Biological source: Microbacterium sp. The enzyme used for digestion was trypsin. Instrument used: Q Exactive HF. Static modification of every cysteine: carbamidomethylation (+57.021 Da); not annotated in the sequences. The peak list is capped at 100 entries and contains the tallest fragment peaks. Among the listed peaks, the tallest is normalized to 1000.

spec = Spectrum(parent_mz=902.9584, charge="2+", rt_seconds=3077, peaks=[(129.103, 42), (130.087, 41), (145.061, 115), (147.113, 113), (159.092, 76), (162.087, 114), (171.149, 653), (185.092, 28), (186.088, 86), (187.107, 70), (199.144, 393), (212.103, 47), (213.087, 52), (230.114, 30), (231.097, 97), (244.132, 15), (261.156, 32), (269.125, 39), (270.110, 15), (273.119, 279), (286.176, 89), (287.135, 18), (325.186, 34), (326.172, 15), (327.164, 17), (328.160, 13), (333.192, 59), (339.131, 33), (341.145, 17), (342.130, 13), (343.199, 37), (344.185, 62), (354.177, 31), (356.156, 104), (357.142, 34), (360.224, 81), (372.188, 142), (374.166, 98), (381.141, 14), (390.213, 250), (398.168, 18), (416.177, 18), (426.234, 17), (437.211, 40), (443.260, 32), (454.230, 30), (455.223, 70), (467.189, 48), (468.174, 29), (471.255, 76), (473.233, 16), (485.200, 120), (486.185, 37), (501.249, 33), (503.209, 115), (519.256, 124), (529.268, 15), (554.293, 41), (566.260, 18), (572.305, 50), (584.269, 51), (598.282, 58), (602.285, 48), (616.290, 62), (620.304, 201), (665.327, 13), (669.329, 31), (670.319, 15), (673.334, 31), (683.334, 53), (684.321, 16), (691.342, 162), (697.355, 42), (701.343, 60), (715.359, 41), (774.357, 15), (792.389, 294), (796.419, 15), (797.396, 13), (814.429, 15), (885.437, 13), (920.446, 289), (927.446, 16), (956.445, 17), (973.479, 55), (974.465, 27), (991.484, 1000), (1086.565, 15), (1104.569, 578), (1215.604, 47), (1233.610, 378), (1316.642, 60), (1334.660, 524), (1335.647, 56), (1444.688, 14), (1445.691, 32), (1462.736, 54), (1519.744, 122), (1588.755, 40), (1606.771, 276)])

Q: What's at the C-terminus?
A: Lysine (K)

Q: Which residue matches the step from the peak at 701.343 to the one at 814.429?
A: The match is leucine or isoleucine (L/I): gap 113.086, residue mass 113.084.

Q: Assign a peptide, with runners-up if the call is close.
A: VVSGQTEIAQTATEGWK
How sure: near certain, 99%

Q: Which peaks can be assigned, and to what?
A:
991.484: y9
171.149: a2
1104.569: y10
1334.660: y12
199.144: b2
1233.610: y11
792.389: y7
920.446: y8
273.119: SGQ internal
1606.771: y15
390.213: y3
620.304: y5
691.342: y6
372.188: VSGQ internal
519.256: y4
1519.744: y14
145.061: SG internal
147.113: y1
374.166: SGQT internal
231.097: TE internal
286.176: b3
186.088: GQ internal
471.255: b5
159.092: imm(W)
187.107: VS internal
701.343: b7
1316.642: y12-H2O
333.192: y2
973.479: y9-H2O
683.334: b7-H2O
213.087: TE-H2O internal
572.305: b6
1215.604: y11-H2O
212.103: QT-H2O internal
129.103: y1-H2O
130.087: y1-NH3
554.293: b6-H2O
1588.755: y15-H2O
269.125: GQT-H2O internal
343.199: b4
325.186: b4-H2O
501.249: y4-H2O
443.260: a5
1445.691: y13-NH3
673.334: y6-H2O
230.114: QT internal
454.230: b5-NH3
974.465: y9-NH3
287.135: GQT internal
416.177: GQTE internal
684.321: b7-NH3
796.419: b8-H2O
814.429: b8
1086.565: y10-H2O

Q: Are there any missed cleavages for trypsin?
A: Zero missed sites.

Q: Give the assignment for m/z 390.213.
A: That's y3 at m/z 390.213, in other words the last 3 residues (GWK), charge 1+.